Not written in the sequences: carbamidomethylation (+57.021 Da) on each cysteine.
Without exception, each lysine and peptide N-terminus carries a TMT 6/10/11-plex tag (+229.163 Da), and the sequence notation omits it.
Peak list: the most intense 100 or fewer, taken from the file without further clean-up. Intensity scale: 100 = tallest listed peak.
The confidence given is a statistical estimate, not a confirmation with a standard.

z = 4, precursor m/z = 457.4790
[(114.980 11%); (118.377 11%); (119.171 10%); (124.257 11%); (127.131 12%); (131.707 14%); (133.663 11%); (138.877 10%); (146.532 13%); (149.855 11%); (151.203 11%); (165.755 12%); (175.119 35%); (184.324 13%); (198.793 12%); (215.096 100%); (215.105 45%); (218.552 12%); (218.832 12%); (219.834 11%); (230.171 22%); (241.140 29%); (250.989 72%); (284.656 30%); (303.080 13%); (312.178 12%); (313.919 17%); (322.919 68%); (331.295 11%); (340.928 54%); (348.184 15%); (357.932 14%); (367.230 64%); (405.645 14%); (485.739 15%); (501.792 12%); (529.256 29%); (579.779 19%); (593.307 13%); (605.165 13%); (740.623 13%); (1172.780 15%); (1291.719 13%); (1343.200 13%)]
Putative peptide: HNSTTSSTSSGGYRR
ID confidence: 99%
PTMs: only the fixed ones
Formula: C70[13C]4H120N25[15N]O28
Calculated mass: 1825.8870 Da
Precursor mass error: -0.1 ppm
Explained intensity: 28%
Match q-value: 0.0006
From protein: Abl interactor 1 (ABI1, Q8IZP0)
Protein's organism: Homo sapiens
Stretches of unproven order: S7-S9, S10-R14
Explained peaks: 367.23 b1, 175.12 y1, 284.66 b3(2+), 529.26 y10(2+), 241.14 b2(2+), 230.17 cleaved tag, 579.78 y11(2+), 485.74 y9(2+), 348.18 y6(2+), 127.13 reporter ion

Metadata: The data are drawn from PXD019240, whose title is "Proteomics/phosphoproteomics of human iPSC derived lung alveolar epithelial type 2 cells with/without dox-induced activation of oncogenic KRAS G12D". Species of origin: Homo sapiens. Digestion protease: trypsin. Measurements were performed with Q Exactive HF-X as the instrument. Note that fragments of known charge are reported as if singly charged.